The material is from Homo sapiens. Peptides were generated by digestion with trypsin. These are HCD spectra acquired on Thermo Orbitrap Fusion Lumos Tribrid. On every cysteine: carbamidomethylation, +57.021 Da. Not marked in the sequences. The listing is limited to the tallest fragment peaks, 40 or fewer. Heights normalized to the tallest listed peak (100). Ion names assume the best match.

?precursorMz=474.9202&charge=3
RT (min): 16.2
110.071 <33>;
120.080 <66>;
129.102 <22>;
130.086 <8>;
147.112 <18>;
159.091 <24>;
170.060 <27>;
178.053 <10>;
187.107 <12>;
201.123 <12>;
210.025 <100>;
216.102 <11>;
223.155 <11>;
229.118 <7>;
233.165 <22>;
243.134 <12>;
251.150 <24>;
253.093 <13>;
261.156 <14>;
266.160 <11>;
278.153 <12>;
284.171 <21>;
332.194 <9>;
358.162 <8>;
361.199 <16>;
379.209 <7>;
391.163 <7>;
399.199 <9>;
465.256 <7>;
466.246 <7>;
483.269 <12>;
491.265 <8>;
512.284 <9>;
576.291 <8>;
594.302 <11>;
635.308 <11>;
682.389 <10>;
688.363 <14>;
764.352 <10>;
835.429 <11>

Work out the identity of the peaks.
110.071 -> imm H, 120.080 -> imm F, 129.102 -> y1-18, 130.086 -> y1-17, 147.112 -> y1, 223.155 -> a2, 251.150 -> b2, 266.160 -> y2-18, 284.171 -> y2, 361.199 -> b3-18, 379.209 -> b3, 399.199 -> y3, 466.246 -> b4, 512.284 -> y4, 576.291 -> b5-18, 594.302 -> b5, 682.389 -> y6

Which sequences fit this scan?
HLQSQFGLLDHK
Posterior probability: 99%

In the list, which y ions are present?
y1, y2, y3, y4 and y6.

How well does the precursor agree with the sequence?
The error is -1.9 ppm, given a calculated m/z of 474.9211.

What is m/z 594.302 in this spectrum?
m/z 594.302 is b5: the first 5 residues (HLQSQ), charge 1+.